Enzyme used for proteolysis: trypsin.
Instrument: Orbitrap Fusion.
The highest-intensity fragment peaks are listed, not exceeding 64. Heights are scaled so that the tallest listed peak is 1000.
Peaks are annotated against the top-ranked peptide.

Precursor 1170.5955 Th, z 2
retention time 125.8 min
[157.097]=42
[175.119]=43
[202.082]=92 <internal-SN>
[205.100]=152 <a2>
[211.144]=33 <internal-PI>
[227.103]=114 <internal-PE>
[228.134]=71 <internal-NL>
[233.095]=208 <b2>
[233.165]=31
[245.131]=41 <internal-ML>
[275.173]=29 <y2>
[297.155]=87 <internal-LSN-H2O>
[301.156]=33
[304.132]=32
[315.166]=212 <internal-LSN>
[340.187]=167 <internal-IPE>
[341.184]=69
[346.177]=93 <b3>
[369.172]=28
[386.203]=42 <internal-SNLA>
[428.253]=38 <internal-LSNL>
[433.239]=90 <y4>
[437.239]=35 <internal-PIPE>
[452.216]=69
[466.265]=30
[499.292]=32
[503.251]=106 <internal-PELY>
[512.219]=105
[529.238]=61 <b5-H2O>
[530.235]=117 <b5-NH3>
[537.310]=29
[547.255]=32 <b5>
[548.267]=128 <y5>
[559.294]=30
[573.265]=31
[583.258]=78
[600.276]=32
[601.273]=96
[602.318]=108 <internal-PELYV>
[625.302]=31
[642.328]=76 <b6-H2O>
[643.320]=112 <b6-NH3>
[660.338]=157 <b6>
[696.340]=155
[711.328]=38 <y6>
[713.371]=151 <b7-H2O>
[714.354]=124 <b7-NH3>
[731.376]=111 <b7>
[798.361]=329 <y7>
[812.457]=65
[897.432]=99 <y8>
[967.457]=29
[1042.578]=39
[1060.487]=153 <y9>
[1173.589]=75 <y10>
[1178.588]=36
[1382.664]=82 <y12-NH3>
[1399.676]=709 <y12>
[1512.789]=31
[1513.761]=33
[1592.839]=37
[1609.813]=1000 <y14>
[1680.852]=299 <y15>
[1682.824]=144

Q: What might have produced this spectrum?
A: TMLSNLAPIPELYVSYDSAQK
P(correct): 99%

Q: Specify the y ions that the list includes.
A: y2, y4, y5, y6, y7, y8, y9, y10, y12, y14 and y15.

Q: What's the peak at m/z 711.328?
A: Assignment for m/z 711.328: y6, i.e. the last 6 residues (YDSAQK), charge 1+.

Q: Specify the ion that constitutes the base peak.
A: The signal at m/z 1609.813 is annotated y14: the last 14 residues (PIPELYVSYDSAQK), charge 1+.